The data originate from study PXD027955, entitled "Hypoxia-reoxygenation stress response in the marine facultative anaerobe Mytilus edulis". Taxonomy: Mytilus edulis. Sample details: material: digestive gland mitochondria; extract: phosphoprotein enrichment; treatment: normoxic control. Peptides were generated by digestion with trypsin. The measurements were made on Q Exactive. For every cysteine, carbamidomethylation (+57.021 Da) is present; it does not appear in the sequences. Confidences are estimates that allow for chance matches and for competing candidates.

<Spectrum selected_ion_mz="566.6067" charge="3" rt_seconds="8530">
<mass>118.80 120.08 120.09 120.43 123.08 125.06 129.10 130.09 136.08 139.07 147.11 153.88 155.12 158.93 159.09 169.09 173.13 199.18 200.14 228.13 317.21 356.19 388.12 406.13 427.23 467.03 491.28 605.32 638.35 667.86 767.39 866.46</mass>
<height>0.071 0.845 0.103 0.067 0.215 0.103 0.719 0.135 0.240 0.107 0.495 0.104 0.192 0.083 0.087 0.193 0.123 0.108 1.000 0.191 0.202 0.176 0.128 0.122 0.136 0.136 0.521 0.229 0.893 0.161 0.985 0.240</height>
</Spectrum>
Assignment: NIQAEEM(ox)VEFSSGLK
Certainty: near certain, 99%
Modified residues: oxidation on M7 | Chemical formula: C72H116N18O27S | Theoretical neutral mass: 1696.7978 Da | Precursor error: +0.3 ppm | Matched intensity: 75% | Cleavages seen: 9 of 14 | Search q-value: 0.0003 | Taxon: Mytilus edulis | Observed mass: 1696.798 Da
Peak annotations: immonium F at 120.08 | y1-18 at 129.10 | y1-17 at 130.09 | y1 at 147.11 | a2 at 200.14 | b2 at 228.13 | y3 at 317.21 | b3 at 356.19 | EEM(ox)-18 internal at 388.12 | EEM(ox) internal at 406.13 | b4 at 427.23 | y5 at 491.28 | y6 at 638.35 | y7 at 767.39 | y8 at 866.46